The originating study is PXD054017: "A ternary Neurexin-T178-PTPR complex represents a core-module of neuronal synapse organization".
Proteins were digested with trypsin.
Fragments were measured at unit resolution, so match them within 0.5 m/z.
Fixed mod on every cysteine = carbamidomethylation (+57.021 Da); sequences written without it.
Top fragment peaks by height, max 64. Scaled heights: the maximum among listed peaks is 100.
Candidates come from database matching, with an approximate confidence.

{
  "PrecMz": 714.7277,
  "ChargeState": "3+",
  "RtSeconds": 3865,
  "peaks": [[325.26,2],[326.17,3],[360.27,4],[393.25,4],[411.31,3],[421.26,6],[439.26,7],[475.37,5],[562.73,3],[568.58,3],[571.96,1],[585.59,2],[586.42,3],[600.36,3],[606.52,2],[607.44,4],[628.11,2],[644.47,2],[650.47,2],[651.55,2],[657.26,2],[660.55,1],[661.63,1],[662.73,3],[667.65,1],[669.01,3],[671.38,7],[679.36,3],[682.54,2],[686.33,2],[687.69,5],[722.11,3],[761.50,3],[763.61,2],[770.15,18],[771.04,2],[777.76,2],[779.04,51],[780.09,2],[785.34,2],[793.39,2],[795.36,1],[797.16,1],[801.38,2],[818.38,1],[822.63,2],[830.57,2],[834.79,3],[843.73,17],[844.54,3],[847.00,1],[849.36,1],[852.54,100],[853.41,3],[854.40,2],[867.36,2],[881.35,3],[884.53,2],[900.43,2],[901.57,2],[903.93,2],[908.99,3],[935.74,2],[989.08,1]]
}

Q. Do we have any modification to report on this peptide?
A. Yes. To report: cyclisation to pyroglutamate on the N-terminus.

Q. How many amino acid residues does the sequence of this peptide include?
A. 20 residues long.

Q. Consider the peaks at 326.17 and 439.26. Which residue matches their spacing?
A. Measured gap 113.09 versus residue mass 113.08: a match to leucine or isoleucine (L/I).

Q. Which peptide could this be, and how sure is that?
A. (-17.03)-QLTIFNTQAQIAIGGKDKGR
Est. probability: 99%

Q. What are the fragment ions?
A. 326.17 = b3, 360.27 = y3, 421.26 = b4-18, 439.26 = b4, 475.37 = y4, 607.44 = y12^2+, 671.38 = y13^2+, 722.11 = y14^2+, 770.15 = y15-18^2+, 779.04 = y15^2+, 834.79 = b16^2+, 843.73 = y16-18^2+, 852.54 = y16^2+, 901.57 = y9, 908.99 = y17^2+

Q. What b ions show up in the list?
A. b3, b4 and b16.

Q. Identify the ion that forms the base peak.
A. The peak at m/z 852.54 comes from y16^2+, that is, the last 16 residues (FNTQAQIAIGGKDKGR), charge 2+.